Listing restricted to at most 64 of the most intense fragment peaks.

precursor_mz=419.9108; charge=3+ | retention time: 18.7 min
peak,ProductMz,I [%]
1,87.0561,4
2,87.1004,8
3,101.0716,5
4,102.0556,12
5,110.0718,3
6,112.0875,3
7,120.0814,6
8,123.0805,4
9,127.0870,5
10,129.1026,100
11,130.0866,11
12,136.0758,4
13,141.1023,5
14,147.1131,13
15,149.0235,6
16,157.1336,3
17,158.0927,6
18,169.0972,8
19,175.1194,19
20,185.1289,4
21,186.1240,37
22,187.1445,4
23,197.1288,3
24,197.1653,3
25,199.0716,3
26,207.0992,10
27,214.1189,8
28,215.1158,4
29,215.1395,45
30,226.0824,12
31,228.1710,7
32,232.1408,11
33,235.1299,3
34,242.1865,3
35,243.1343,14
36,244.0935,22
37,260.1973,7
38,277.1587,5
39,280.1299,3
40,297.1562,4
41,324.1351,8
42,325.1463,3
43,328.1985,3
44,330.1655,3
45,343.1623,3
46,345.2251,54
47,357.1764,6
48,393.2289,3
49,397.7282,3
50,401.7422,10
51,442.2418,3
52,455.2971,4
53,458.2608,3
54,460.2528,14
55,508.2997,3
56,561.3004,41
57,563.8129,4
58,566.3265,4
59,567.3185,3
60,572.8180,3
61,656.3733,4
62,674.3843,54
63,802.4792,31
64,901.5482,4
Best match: LENVKLTDLGR
Reliability: secure, 99%
Elemental formula: C54H96N16O18 | Mass error: +1.4 ppm | Matched intensity: 66% | Cleavages seen: 10 of 10 | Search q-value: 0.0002 | Stretches of unproven order: none
Peaks accounted for: imm. N (87.0561) | imm. E (102.0556) | imm. R-NH3 (112.0875) | y1-NH3 (158.0927) | y1 (175.1194) | internal NV-CO (186.1240) | internal NV (214.1189) | y2-NH3 (215.1158) | a2 (215.1395) | internal EN-H2O (226.0824) | internal VK (228.1710) | y2 (232.1408) | internal KL (242.1865) | b2 (243.1343) | internal EN (244.0935) | y3-NH3 (328.1985) | internal LTD (330.1655) | internal ENV (343.1623) | y3 (345.2251) | b3 (357.1764) | y7-NH3(2+) (393.2289) | y7(2+) (401.7422) | y4-H2O (442.2418) | internal NVKL (455.2971) | internal KLTD (458.2608) | y4 (460.2528) | y9(2+) (508.2997) | y5 (561.3004) | y10-H2O(2+) (563.8129) | b5-H2O (566.3265) | b5-NH3 (567.3185) | y10(2+) (572.8180) | y6-H2O (656.3733) | y6 (674.3843) | y7 (802.4792) | y8 (901.5482)

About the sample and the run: This sample is of Nitrospira moscoviensis origin. Experimental condition: strain: M-1; genome: NZ_CP011801.1; material: cells; medium: NOB mineral salts medium with nitrite; setting: membrane bioreactor, steady state; extract: membrane protein fraction (DDM solubilised). The protease used was trypsin. The instrument was Q Exactive.